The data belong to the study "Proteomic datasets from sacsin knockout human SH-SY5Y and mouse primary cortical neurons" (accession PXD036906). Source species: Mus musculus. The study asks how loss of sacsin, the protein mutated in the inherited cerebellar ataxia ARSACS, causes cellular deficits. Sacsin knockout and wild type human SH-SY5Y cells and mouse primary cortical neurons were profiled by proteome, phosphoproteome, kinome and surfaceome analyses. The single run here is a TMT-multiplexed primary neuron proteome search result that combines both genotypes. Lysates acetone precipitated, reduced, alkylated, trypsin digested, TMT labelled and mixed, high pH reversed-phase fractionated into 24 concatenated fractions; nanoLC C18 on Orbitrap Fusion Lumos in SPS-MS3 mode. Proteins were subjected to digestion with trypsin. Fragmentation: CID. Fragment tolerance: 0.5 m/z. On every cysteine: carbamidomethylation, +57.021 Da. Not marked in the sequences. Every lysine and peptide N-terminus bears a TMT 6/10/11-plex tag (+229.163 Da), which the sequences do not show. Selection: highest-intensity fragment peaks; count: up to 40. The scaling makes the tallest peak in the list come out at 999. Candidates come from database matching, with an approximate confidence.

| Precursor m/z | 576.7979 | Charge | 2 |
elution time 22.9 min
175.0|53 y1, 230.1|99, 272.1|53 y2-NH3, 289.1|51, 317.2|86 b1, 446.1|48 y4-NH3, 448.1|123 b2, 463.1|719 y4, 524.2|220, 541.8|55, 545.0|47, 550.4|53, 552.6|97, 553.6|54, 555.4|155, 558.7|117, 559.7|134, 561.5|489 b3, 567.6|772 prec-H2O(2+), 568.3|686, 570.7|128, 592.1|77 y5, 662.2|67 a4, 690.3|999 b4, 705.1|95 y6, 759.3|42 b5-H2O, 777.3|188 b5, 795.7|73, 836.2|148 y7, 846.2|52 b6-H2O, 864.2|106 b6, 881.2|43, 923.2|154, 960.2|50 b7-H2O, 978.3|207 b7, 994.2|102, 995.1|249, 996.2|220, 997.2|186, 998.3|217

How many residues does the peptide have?
Residue count: 8.

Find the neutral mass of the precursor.
1151.581 Da, which is the difference m/z − 1.00728 multiplied by 2.

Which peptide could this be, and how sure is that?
{"SMLESSNR": "99%"}

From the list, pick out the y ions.
y1, y4, y5, y6 and y7.

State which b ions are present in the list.
b1, b2, b3, b4, b5, b6 and b7.